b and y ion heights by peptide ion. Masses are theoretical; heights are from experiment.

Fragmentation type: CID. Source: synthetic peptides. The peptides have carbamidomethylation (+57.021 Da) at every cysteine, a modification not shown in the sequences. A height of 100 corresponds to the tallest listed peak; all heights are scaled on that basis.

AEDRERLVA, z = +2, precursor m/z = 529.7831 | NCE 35
m=189.123 i=1 [y2+]
m=201.087 i=1 [b2+]
m=294.179 i=1 [y5++]
m=301.132 i=1 [b5++]
m=302.207 i=1 [y3+]
m=316.114 i=1 [b3+]
m=372.230 i=45 [y6++]
m=379.183 i=13 [b6++]
m=429.743 i=100 [y7++]
m=435.725 i=8 [b7++]
m=458.309 i=8 [y4+]
m=472.215 i=2 [b4+]
m=485.259 i=15 [b8++]
m=494.265 i=37 [y8++]
m=587.351 i=3 [y5+]
m=601.258 i=5 [b5+]
m=743.452 i=1 [y6+]
m=757.359 i=1 [b6+]
m=858.479 i=1 [y7+]
m=870.443 i=1 [b7+]
m=969.511 i=1 [b8+]
m=987.522 i=1 [y8+]

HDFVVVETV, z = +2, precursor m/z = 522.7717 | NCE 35
m=219.134 i=14 [y2+]
m=250.119 i=1 [b4++]
m=253.093 i=1 [b2+]
m=299.653 i=1 [b5++]
m=348.177 i=15 [y3+]
m=349.187 i=2 [b6++]
m=400.162 i=1 [b3+]
m=413.708 i=10 [b7++]
m=447.245 i=9 [y4+]
m=464.232 i=100 [b8++]
m=499.230 i=9 [b4+]
m=546.313 i=3 [y5+]
m=598.298 i=16 [b5+]
m=645.382 i=1 [y6+]
m=697.367 i=34 [b6+]
m=826.409 i=32 [b7+]
m=927.457 i=10 [b8+]

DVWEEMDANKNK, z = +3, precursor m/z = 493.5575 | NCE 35
m=147.113 i=1 [y1+]
m=195.129 i=1 [y3++]
m=215.103 i=7 [b2+]
m=252.150 i=1 [y4++]
m=261.156 i=1 [y2+]
m=287.669 i=1 [y5++]
m=345.182 i=1 [y6++]
m=389.251 i=1 [y3+]
m=401.182 i=1 [b3+]
m=475.224 i=6 [y8++]
m=503.294 i=1 [y4+]
m=530.225 i=1 [b4+]
m=539.745 i=7 [y9++]
m=574.331 i=1 [y5+]
m=609.758 i=1 [b10++]
m=632.785 i=100 [y10++]
m=659.267 i=1 [b5+]
m=666.780 i=1 [b11++]
m=682.319 i=1 [y11++]
m=689.358 i=1 [y6+]
m=790.308 i=1 [b6+]
m=820.398 i=1 [y7+]
m=905.335 i=1 [b7+]
m=976.372 i=1 [b8+]
m=1078.483 i=1 [y9+]

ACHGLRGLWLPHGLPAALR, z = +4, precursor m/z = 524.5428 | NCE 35
m=175.119 i=5 [y1+]
m=180.124 i=1 [y3++]
m=185.071 i=2 [b3++]
m=232.075 i=4 [b2+]
m=232.452 i=4 [b6+++]
m=251.459 i=1 [b7+++]
m=264.169 i=15 [y5++]
m=270.123 i=1 [b5++]
m=278.836 i=1 [y8+++]
m=288.203 i=1 [y2+]
m=289.154 i=1 [b8+++]
m=311.187 i=1 [y9+++]
m=348.174 i=2 [b6++]
m=349.221 i=1 [y7++]
m=351.180 i=2 [b9+++]
m=359.240 i=4 [y3+]
m=369.134 i=4 [b3+]
m=388.875 i=1 [b10+++]
m=410.908 i=2 [y11+++]
m=417.751 i=3 [y8++]
m=421.226 i=2 [b11+++]
m=426.155 i=5 [b4+]
m=430.277 i=6 [y4+]
m=433.227 i=4 [b8++]
m=466.912 i=36 [b12+++]
m=467.610 i=33 [y13+++]
m=485.919 i=80 [b13+++]
m=519.644 i=1 [y14+++]
m=527.330 i=4 [y5+]
m=539.240 i=2 [b5+]
m=557.339 i=5 [y15+++]
m=576.346 i=28 [y16+++]
m=579.644 i=4 [b16+++]
m=582.808 i=18 [b10++]
m=603.323 i=6 [b17+++]
m=615.859 i=3 [y11++]
m=622.032 i=100 [y17+++]
m=631.335 i=18 [b11++]
m=640.414 i=7 [y6+]
m=641.017 i=5 [b18+++]
m=672.401 i=8 [y12++]
m=675.376 i=9 [y18+++]
m=695.341 i=2 [b6+]
m=697.436 i=17 [y7+]
m=699.864 i=4 [b12++]
m=700.912 i=5 [y13++]
m=728.375 i=16 [b13++]
m=752.362 i=1 [b7+]
m=778.962 i=1 [y14++]
m=784.917 i=11 [b14++]
m=833.443 i=1 [b15++]
m=834.494 i=2 [y8+]
m=835.504 i=1 [y15++]
m=865.446 i=1 [b8+]
m=868.962 i=1 [b16++]
m=904.480 i=2 [b17++]
m=931.547 i=2 [y9+]
m=932.544 i=1 [y17++]
m=1012.560 i=1 [y18++]
m=1044.631 i=1 [y10+]
m=1051.525 i=1 [b9+]
m=1164.609 i=2 [b10+]
m=1261.662 i=1 [b11+]
m=1568.827 i=1 [b14+]

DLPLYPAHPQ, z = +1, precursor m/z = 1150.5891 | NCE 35
m=326.171 i=1 [b3+]
m=381.188 i=2 [y3+]
m=439.255 i=2 [b4+]
m=452.225 i=1 [y4+]
m=549.278 i=35 [y5+]
m=602.318 i=6 [b5+]
m=699.371 i=1 [b6+]
m=712.341 i=13 [y6+]
m=770.408 i=2 [b7+]
m=825.425 i=2 [y7+]
m=907.467 i=100 [b8+]
m=922.478 i=31 [y8+]
m=1004.520 i=8 [b9+]
m=1035.562 i=42 [y9+]

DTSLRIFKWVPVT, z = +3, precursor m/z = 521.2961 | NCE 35
m=217.082 i=9 [b2+]
m=219.134 i=1 [y2+]
m=287.153 i=1 [b5++]
m=304.114 i=1 [b3+]
m=316.187 i=20 [y3+]
m=343.695 i=1 [b6++]
m=365.218 i=1 [y6++]
m=415.255 i=3 [y4+]
m=417.198 i=2 [b4+]
m=417.229 i=2 [b7++]
m=495.295 i=5 [y8++]
m=573.299 i=6 [b5+]
m=573.345 i=6 [y9++]
m=574.317 i=5 [b9++]
m=601.334 i=2 [y5+]
m=623.851 i=100 [b10++]
m=629.887 i=6 [y10++]
m=672.377 i=14 [b11++]
m=673.403 i=43 [y11++]
m=686.383 i=5 [b6+]
m=723.927 i=14 [y12++]
m=729.429 i=3 [y6+]
m=833.452 i=28 [b7+]
m=876.498 i=1 [y7+]
m=961.547 i=1 [b8+]
m=989.582 i=1 [y8+]
m=1147.626 i=1 [b9+]
m=1246.694 i=1 [b10+]

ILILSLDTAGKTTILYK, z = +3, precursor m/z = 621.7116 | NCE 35
m=227.175 i=10 [b2+]
m=310.176 i=1 [y2+]
m=319.200 i=1 [y5++]
m=340.259 i=5 [b3+]
m=369.723 i=1 [y6++]
m=423.260 i=1 [y3+]
m=453.344 i=2 [b4+]
m=462.282 i=1 [y8++]
m=536.344 i=1 [y4+]
m=540.376 i=1 [b5+]
m=548.324 i=3 [y10++]
m=605.838 i=3 [y11++]
m=613.871 i=1 [b12++]
m=637.392 i=1 [y5+]
m=662.380 i=5 [y12++]
m=705.896 i=17 [y13++]
m=738.440 i=2 [y6+]
m=762.438 i=22 [y14++]
m=768.487 i=1 [b7+]
m=777.479 i=1 [b15++]
m=818.980 i=100 [y15++]
m=866.535 i=1 [y7+]
m=869.534 i=1 [b8+]
m=875.522 i=7 [y16++]
m=940.571 i=1 [b9+]
m=994.593 i=1 [y9+]
m=997.593 i=1 [b10+]
m=1095.641 i=1 [y10+]
m=1210.668 i=1 [y11+]
m=1327.783 i=1 [b13+]